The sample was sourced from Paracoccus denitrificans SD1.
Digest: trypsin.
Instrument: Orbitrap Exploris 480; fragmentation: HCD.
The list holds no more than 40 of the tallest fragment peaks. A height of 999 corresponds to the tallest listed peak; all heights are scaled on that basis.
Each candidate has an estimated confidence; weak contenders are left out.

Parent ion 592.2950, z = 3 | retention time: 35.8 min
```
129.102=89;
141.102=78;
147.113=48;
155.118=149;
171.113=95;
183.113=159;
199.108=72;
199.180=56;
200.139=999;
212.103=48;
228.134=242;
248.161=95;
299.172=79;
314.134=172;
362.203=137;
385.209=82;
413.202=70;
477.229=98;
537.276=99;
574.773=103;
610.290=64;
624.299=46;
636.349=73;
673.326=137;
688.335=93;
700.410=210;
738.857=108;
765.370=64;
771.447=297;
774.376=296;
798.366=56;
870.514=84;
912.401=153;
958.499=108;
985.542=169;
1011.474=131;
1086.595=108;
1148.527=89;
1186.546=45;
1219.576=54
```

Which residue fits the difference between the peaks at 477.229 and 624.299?
Peak-to-peak difference 147.070; matches phenylalanine (F), residue mass 147.068.

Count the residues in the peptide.
The peptide has 17 residues.

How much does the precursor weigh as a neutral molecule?
1773.863 Da, calculated as (m/z − 1.00728) × 3.

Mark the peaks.
147.11 [y1 +K]; 248.16 [y2 +T]; 362.20 [y3 +N]; 477.23 [y4 +N(deam)]; 624.30 [y5 +F]; 798.37 [y7 +SS]; 912.40 [y8 +N]; 1011.47 [y9 +V]; 1148.53 [y10 +H]; 574.77 [y10²⁺]; 1219.58 [y11 +A]; 610.29 [y11²⁺]; 688.34 [y13²⁺ +GV]; 738.86 [y14²⁺ +T]; 774.38 [y15²⁺ +A]; 228.13 [b2 +NI]; 299.17 [b3 +A]; 129.10 [y1-H2O]; 765.37 [y15-H2O²⁺]; 200.14 [a2]; 171.11 [internal VA]

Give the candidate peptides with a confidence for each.
NIATGVAHVNSSFN(deam)NTK (confidence 0.95); alternatively NIATGVAHVNSSFNN(deam)TK (confidence 0.05)

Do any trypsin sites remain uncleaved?
Zero missed sites.

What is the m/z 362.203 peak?
The ion y3 gives the peak at m/z 362.203; it corresponds to the last 3 residues (NTK), charge 1+.